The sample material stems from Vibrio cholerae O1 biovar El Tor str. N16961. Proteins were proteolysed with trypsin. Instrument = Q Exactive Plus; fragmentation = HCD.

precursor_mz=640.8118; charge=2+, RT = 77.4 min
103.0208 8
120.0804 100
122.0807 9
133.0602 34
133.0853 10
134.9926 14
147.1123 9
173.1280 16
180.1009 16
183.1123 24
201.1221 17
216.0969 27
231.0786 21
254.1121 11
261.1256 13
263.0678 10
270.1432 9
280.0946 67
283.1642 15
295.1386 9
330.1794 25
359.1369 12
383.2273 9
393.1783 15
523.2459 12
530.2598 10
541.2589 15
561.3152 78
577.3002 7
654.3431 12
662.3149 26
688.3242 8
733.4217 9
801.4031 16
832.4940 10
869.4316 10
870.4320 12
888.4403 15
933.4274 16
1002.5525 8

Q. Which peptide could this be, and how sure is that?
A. VTFPSSPTALM[+15.9949]N, 0.99

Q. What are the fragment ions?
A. 120.0804 immonium F, 133.0602 y1, 173.1280 a2, 183.1123 b2-H2O, 201.1221 b2, 216.0969 y2-CH4SO, 261.1256 int. LM[+15.9949], 263.0678 y2-NH3, 270.1432 int. PTA, 280.0946 y2, 330.1794 b3-H2O, 383.2273 int. PTAL, 393.1783 y3, 530.2598 int. PTALM[+15.9949], 541.2589 int. PSSPTA, 662.3149 y6, 869.4316 y9-CH4SO, 870.4320 b9-H2O, 888.4403 b9, 933.4274 y9

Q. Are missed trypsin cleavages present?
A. Missed sites: 0.